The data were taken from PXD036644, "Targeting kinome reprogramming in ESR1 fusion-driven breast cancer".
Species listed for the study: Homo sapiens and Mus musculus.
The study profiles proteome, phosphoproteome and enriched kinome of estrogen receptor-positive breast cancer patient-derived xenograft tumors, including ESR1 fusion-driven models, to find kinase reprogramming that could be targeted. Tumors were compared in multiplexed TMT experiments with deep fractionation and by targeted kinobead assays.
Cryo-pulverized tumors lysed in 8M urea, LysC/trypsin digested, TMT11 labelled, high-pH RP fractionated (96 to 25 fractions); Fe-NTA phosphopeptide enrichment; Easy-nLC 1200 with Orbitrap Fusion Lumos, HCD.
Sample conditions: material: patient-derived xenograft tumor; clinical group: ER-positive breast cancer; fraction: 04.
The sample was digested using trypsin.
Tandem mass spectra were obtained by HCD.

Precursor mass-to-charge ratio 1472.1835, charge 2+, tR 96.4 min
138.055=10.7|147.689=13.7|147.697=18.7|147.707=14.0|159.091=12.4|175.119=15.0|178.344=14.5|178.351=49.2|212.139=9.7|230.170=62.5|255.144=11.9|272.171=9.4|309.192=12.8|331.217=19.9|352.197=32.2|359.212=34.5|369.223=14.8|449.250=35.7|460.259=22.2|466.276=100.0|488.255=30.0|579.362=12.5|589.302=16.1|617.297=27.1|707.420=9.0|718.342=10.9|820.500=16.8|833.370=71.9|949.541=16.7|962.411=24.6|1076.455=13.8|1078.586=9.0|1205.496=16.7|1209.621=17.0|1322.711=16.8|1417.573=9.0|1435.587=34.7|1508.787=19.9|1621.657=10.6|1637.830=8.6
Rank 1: [+229.1629]-EEETDENETEWLMEEIQLPPPR
Probability correct: 99%
Modifications: a TMT 6/10/11-plex tag on the N-terminus
Molecular formula: C124[13C]4H196N29[15N]O47S
Precursor error: -5.8 ppm
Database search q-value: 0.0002
Protein match: Cation-independent mannose-6-phosphate receptor (IGF2R, P11717)
Organism: Homo sapiens
Residues the ladder does not order: none
Explained peaks:
Imm-W	159.091
y1	175.119
tag ion	230.170
y2-NH3	255.144
y2	272.171
a1	331.217
y3-NH3	352.197
b1	359.212
y3	369.223
y4-NH3	449.250
a2	460.259
y4	466.276
b2	488.255
y5	579.362
a3	589.302
b3	617.297
y6	707.420
b4	718.342
y7	820.500
b5	833.370
y8	949.541
b6	962.411
b7	1076.455
y9	1078.586
b8	1205.496
y10	1209.621
y11	1322.711
b10-H2O	1417.573
b10	1435.587
y12	1508.787
b11	1621.657
y13	1637.830